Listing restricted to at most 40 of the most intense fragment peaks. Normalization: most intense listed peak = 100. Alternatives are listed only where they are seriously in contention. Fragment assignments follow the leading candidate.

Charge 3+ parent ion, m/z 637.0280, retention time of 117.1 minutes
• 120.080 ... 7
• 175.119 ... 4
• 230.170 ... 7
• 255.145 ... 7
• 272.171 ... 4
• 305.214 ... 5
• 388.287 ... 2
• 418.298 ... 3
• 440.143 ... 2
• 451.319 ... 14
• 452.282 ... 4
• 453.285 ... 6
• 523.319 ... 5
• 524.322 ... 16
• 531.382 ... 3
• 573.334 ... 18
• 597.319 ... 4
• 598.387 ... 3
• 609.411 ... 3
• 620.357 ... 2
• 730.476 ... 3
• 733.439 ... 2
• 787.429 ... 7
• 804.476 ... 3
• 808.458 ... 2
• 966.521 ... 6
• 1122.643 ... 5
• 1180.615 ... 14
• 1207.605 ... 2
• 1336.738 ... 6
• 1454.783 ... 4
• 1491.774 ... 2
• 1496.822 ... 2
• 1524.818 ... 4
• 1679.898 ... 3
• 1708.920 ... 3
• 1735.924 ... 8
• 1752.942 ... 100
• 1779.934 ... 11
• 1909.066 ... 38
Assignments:
- 175.119: y1
- 255.145: y2-NH3
- 272.171: y2
- 305.214: whole tag
- 418.298: b1
- 531.382: b2
- 573.334: y5
- 730.476: b4
- 787.429: y7
- 1122.643: b8
- 1336.738: b10
- 1491.774: y14
- 1496.822: a12
- 1524.818: b12
- 1909.066: precursor
Proposed sequence: (+304.21)-ILAQVVGDVDTSLPR with a sodium ion in place of a proton (+21.982 Da) (unlocalised)
Match confidence: 90%
Not ruled out: none

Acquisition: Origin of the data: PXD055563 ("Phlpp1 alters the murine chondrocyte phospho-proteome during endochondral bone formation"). Biological source: Mus musculus. The sample: material: chondrocytes; extract: total protein (unenriched); fraction: 11. Proteins were digested with trypsin. Instrument of acquisition: Orbitrap Fusion Lumos.